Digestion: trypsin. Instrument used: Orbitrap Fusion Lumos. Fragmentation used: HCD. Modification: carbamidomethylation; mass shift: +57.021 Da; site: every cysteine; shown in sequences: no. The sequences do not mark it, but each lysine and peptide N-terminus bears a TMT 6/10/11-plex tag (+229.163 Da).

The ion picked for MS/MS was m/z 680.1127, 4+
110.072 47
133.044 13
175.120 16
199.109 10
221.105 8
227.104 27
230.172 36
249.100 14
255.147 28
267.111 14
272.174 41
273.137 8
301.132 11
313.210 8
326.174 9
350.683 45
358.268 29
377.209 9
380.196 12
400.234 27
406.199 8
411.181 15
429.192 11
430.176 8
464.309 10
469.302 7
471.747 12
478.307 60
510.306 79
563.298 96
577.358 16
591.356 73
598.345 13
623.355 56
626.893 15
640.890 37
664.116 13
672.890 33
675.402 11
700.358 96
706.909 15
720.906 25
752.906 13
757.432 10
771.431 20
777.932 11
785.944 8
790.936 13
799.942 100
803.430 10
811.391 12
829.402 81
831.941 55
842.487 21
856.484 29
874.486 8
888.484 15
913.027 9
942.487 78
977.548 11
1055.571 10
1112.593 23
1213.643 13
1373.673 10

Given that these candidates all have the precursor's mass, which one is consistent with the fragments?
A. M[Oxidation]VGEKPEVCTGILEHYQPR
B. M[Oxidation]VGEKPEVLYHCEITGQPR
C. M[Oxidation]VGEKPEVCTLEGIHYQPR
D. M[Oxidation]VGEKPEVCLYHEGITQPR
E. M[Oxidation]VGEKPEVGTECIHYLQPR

Candidate A.

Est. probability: 99%
Peak labels:
110.072	immonium H
133.044	immonium C(cam)
175.120	y1
199.109	int. PE-CO
227.104	int. PE
230.172	whole tag
249.100	int. EH-H2O
255.147	y2-NH3
267.111	int. EH
272.174	y2
273.137	int. HY-CO
301.132	int. HY
326.174	int. PEV
350.683	y5(2+)
377.209	b1
380.196	int. LEH
400.234	y3
406.199	y6-H2O(2+)
429.192	int. HYQ
430.176	int. EHY
469.302	b3-CH4SO
471.747	y7(2+)
510.306	b5(2+)
563.298	y4
598.345	b4-CH4SO
623.355	b7(2+)
664.116	precursor-CH4SO(4+)
672.890	b8(2+)
700.358	y5
752.906	b9(2+)
803.430	b10(2+)
811.391	y6-H2O
829.402	y6
831.941	b11(2+)
888.484	b12(2+)
942.487	y7
1055.571	y8
1112.593	y9
1213.643	y10
1373.673	y11